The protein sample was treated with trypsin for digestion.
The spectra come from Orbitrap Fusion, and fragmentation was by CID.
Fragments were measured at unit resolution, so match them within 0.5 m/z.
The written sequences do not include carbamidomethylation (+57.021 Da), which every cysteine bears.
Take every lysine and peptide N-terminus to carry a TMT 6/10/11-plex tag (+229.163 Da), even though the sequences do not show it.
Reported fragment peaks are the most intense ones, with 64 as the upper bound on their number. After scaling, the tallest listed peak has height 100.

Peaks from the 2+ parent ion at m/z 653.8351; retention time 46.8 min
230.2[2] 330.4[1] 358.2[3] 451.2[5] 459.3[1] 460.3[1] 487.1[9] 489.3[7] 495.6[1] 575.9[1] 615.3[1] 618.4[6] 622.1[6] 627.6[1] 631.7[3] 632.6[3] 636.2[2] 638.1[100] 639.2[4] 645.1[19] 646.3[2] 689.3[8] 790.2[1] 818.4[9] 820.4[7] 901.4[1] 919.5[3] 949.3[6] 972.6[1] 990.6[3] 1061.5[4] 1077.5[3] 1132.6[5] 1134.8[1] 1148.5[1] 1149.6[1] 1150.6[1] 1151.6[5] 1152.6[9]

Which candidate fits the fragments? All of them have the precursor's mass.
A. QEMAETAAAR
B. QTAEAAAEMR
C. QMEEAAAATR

(A)
Matched ions (b and y): 12 for A, 4 for B and 7 for C.

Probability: 99%
Interpreted peaks:
b1	358.2
b2	487.1
y5	489.3
parent-H2O++	645.1
b5	818.4
y8	820.4
b6-H2O	901.4
b6	919.5
y9	949.3
b7	990.6
b8	1061.5
b9	1132.6